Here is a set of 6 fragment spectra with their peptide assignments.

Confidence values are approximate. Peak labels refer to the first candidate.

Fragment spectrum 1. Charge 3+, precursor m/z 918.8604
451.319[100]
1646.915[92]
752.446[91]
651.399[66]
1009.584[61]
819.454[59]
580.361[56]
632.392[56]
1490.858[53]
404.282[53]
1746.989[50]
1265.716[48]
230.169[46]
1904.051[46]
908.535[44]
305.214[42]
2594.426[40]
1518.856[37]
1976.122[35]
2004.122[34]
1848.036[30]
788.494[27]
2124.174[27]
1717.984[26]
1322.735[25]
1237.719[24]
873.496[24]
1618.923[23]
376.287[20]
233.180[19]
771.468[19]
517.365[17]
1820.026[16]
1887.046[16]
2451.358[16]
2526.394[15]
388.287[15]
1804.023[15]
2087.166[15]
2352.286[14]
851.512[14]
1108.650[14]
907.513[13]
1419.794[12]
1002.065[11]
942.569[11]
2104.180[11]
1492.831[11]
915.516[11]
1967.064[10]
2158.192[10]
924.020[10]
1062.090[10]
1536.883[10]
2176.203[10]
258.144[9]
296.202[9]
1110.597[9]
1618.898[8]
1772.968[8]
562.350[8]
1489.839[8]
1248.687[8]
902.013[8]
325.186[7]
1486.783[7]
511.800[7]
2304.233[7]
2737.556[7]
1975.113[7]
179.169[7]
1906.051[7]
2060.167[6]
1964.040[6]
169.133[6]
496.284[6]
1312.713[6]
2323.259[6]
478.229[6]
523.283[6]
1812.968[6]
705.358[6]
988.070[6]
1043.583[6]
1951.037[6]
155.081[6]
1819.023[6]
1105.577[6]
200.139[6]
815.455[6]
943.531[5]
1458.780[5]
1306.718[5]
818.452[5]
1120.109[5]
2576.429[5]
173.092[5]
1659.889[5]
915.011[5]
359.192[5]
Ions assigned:
y1 +K(+304.21)	451.32
y2 +E	580.36
y3 +A	651.40
y4 +T	752.45
y5 +V	851.51
y6 +G	908.54
y7 +T	1009.58
y8 +V	1108.65
y12	1489.84
y13 +E	1618.90
y17	1967.06
y18^2 +R	1062.09
b1 +(+304.21)-V	404.28
b2 +L	517.37
b3 +D	632.39
b4 +R	788.49
b6 +PG	942.57
b9 +PPE	1265.72
b10 +G	1322.74
b11 +P	1419.79
b12 +V	1518.86
b13 +Q	1646.92
b14^2 +V	873.50
b15^2 +T	924.02
b16 +G	1904.05
b17^2 +V	1002.07
b18 +T	2104.18
b20 +AE	2304.23
y2-H2O	562.35
y19-H2O^2	1110.60
b4-NH3	771.47
b7-NH3^2	511.80
b9-NH3	1248.69
b13-NH3^2	815.46
b15-H2O^2	915.01
b16-H2O^2	943.53
b18-H2O^2	1043.58
b19-NH3	2158.19
a1	376.29
a9	1237.72
a12	1490.86
a13	1618.92
int. PG	155.08
int. TA	173.09
int. VTG	258.14
int. PVQ	325.19
int. TGVT	359.19
int. PGPPE	478.23
whole tag	305.21
b15-H2O^2 iso1	915.52
Match: (+304.21)-VLDRPGPPEGPVQVTGVTAEK(+304.21)
Conf.: 0.99
Alternative assignments: none close
Matched intensity: 64%
Protein match: Titin (Ttn, A2ASS6)

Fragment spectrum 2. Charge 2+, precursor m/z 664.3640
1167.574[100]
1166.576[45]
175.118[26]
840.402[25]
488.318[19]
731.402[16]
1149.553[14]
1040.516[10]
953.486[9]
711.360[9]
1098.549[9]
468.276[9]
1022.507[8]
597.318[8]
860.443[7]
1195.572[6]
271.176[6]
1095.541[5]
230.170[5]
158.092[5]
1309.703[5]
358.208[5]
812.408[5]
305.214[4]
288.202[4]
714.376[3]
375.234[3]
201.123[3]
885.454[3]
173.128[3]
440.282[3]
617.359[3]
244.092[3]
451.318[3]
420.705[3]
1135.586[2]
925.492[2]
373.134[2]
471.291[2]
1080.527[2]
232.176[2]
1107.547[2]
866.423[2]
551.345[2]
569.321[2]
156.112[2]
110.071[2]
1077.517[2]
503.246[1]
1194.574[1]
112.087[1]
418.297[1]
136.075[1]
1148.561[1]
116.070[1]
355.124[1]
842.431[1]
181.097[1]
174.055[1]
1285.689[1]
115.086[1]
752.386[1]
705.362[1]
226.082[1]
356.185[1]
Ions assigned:
y1 +R	175.12
y2 +L	288.20
y3 +S	375.23
y4 +L	488.32
y5 +E	617.36
y6 +N	731.40
y7 +E	860.44
b1 +(+304.21)-Y	468.28
b2 +E	597.32
b3 +N	711.36
b4 +E	840.40
b5 +L	953.49
b6 +S	1040.52
y1-NH3	158.09
y2-NH3	271.18
y3-NH3	358.21
y4-NH3	471.29
y6-NH3	714.38
y7-H2O	842.43
b6-H2O	1022.51
b7-H2O	1135.59
a1	440.28
a2	569.32
a4	812.41
a5	925.49
int. LS-CO	173.13
int. LS	201.12
int. EN-H2O	226.08
int. EN	244.09
int. ENE-H2O	355.12
int. ENE	373.13
imm(R-NH3)	112.09
imm(Y)	136.08
whole tag	305.21
Match: (+304.21)-YENELSLR
Conf.: 0.99
Alternative assignments: none close
Matched intensity: 49%
Protein match: Xanthine dehydrogenase/oxidase (Xdh, Q00519)

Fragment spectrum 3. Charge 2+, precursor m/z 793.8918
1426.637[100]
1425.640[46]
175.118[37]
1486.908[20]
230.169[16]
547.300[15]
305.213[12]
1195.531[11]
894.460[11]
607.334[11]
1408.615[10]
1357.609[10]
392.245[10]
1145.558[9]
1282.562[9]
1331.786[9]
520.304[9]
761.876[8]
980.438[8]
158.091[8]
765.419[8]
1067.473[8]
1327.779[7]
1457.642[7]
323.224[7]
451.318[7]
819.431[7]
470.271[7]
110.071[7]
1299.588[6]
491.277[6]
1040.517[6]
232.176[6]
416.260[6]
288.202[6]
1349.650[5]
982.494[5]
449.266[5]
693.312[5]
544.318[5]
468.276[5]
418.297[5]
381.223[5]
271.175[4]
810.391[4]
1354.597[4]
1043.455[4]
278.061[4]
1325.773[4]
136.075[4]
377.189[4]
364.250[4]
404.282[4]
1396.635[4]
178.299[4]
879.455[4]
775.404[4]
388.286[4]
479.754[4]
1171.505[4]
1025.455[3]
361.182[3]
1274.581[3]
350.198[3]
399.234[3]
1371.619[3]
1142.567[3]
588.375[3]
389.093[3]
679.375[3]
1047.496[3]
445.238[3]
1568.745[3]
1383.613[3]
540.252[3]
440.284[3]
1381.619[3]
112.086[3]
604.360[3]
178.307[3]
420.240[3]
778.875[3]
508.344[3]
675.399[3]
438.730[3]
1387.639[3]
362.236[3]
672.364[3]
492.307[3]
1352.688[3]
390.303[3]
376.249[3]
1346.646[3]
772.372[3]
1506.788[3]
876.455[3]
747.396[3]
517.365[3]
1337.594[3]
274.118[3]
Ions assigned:
y1 +R	175.12
y2 +L	288.20
y3 +Q	416.26
y4 +Q	544.32
y5 +C[+45.9877]	693.31
y7 +WT	980.44
y8 +S	1067.47
y10 +GA	1195.53
b1 +[+304.2071]-S	392.25
b2 +G	449.27
b3 +A	520.30
b4 +S	607.33
b6 +WT	894.46
b7 +C[+45.9877]	1043.46
b8 +Q	1171.51
y1-NH3	158.09
y2-NH3	271.18
y3-NH3	399.23
b5-H2O	775.40
b6-H2O	876.46
b7-H2O	1025.46
a1	364.25
a3	492.31
imm(R-NH3)	112.09
whole tag	305.21
Match: [+304.2071]-SGASWTC[+45.9877]QQLR
Conf.: 0.90
Alternative assignments: none close
Protein match: Large ribosomal subunit protein uL29m (Mrpl47, Q8K2Y7)

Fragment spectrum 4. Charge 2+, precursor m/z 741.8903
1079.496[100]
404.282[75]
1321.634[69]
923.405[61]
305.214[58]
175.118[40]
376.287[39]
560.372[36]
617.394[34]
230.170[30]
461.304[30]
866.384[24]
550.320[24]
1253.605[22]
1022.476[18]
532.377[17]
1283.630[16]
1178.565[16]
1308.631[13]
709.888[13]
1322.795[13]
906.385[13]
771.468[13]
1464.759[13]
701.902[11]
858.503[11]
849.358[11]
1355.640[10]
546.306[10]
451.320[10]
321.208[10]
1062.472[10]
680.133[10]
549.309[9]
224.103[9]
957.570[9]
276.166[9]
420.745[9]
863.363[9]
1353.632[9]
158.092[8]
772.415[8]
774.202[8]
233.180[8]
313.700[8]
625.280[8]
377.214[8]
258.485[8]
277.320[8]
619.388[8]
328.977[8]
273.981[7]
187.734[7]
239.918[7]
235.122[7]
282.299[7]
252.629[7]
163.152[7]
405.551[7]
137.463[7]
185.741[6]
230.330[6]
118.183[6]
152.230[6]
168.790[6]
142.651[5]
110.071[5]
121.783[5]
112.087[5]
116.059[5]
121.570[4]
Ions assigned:
y1 +R	175.12
y2 +T	276.17
y3 +T	377.21
y5 +VC[+45.9877]	625.28
y8 +PGS	866.38
y9 +G	923.41
y10 +V	1022.48
y11 +G	1079.50
b1 +[+304.2071]-V	404.28
b2 +G	461.30
b3 +V	560.37
b4 +G	617.39
b6 +PG	771.47
b7 +S	858.50
b8 +V	957.57
y1-NH3	158.09
y8-NH3	849.36
y9-NH3	906.39
y11-NH3	1062.47
a1	376.29
a3	532.38
imm(R-NH3)	112.09
whole tag	305.21
Match: [+304.2071]-VGVGPGSVC[+45.9877]TTR
Conf.: 0.90
Alternative assignments: none close
Protein match: GMP reductase 1 (Gmpr, Q9DCZ1)

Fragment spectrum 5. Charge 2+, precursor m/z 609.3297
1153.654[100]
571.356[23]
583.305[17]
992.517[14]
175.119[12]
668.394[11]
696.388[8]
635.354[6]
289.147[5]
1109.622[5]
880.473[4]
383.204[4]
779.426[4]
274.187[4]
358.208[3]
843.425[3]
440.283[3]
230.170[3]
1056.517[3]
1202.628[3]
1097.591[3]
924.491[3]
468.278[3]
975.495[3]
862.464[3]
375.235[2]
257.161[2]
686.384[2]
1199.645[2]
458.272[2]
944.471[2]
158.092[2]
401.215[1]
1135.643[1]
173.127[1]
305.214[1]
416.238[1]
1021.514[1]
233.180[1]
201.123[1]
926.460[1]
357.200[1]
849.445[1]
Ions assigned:
y1 +R	175.12
y2 +V	274.19
y3 +T	375.24
y5 +IM(+15.99)	635.35
b1 +(+304.21)-Y	468.28
b2 +D	583.31
b3 +I	696.39
b4 +M(+15.99)	843.43
b5 +T	944.47
y1-NH3	158.09
y2-NH3	257.16
y3-NH3	358.21
y4-CH4SO	458.27
y5-CH4SO	571.36
y6-CH4SO	686.38
b4-CH4SO	779.43
b5-CH4SO	880.47
b5-H2O	926.46
a1	440.28
a3	668.39
whole tag	305.21
Match: (+304.21)-YDIM(+15.99)TVR
Conf.: 0.99
Alternative assignments: none close
Matched intensity: 42%
Protein match: Isoform B1e16 of Troponin T, fast skeletal muscle (Tnnt3, Q9QZ47-7)

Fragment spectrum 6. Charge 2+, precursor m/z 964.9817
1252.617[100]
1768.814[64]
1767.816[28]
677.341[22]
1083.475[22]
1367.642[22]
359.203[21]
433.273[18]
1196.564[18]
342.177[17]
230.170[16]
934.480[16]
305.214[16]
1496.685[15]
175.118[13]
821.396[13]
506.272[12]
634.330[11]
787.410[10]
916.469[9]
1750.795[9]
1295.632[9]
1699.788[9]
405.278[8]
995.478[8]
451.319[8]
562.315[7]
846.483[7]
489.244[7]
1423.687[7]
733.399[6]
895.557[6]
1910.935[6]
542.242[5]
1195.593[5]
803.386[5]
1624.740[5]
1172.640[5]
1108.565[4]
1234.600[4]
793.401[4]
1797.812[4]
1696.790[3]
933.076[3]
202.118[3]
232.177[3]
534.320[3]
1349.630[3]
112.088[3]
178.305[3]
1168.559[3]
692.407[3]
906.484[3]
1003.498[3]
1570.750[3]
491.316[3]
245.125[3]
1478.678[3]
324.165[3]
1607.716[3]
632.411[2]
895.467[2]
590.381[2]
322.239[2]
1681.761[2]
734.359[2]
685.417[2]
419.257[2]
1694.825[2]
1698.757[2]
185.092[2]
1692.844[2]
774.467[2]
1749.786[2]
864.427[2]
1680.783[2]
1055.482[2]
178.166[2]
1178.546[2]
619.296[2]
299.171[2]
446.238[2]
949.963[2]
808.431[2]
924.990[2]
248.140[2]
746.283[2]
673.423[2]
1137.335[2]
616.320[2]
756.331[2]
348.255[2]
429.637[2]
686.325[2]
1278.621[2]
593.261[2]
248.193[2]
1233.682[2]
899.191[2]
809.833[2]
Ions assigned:
y1 +R	175.12
y3 +PS	359.20
y4 +F	506.27
y5 +Q	634.33
y6 +V	733.40
y7 +L	846.48
y8 +C[+45.9877]	995.48
y9 +L	1108.57
y10 +S	1195.59
y11 +G	1252.62
y12 +D	1367.64
y13 +E	1496.69
b1 +[+304.2071]-Q	433.27
b2 +E	562.32
b3 +D	677.34
b4 +G	734.36
b5 +S	821.40
b6 +L	934.48
b7 +C[+45.9877]	1083.48
b8 +L	1196.56
b9 +V	1295.63
b10 +Q	1423.69
b11 +F	1570.75
y2-NH3	245.13
y3-NH3	342.18
y4-NH3	489.24
y5-H2O	616.32
y11-H2O	1234.60
y12-H2O	1349.63
y13-H2O	1478.68
b5-H2O	803.39
b6-H2O	916.47
b8-H2O	1178.55
a1	405.28
a2	534.32
a5	793.40
a6	906.48
a7	1055.48
a8	1168.56
int. PS	185.09
imm(R-NH3)	112.09
whole tag	305.21
Match: [+304.2071]-QEDGSLC[+45.9877]LVQFPSR
Conf.: 0.90
Alternative assignments: none close

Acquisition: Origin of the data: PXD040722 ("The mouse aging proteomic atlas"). This one is from Mus musculus. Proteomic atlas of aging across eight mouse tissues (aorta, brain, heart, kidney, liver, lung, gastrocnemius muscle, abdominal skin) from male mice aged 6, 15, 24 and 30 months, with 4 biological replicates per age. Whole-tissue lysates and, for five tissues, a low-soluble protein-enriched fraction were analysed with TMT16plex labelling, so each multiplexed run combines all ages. Protease used: trypsin. Instrument = Orbitrap Fusion Lumos.